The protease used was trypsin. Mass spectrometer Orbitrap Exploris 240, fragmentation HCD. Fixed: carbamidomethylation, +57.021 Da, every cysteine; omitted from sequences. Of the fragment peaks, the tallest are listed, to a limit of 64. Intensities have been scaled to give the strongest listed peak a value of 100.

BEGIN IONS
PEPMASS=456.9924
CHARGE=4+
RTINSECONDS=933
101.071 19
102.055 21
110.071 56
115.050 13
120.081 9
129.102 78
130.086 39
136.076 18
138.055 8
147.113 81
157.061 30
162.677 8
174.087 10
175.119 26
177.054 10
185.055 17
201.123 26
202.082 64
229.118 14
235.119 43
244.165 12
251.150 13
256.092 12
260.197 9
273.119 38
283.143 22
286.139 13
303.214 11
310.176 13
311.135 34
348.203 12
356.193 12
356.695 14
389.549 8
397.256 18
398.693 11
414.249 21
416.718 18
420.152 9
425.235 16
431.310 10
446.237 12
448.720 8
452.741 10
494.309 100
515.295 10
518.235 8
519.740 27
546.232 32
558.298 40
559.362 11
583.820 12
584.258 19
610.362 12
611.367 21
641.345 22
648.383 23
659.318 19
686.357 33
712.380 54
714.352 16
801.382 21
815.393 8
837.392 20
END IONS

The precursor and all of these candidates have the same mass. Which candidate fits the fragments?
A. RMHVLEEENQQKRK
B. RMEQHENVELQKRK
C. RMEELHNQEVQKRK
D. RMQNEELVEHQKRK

Best fit: C
b and y ion matches: 4 for A, 4 for B, 12 for C and 4 for D.

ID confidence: 0.99
Peak annotations: 147.11 (y1), 303.21 (y2), 431.31 (y3), 559.36 (y4), 515.30 (y8++), 583.82 (y9++), 389.55 (y9+++), 546.23 (b4), 659.32 (b5), 398.69 (b6++), 519.74 (b8++), 584.26 (b9++), 129.10 (y1-H2O), 130.09 (y1-NH3), 518.24 (a4), 452.74 (precursor-NH3++++), 101.07 (imm(Q)), 102.06 (imm(E)), 110.07 (imm(H))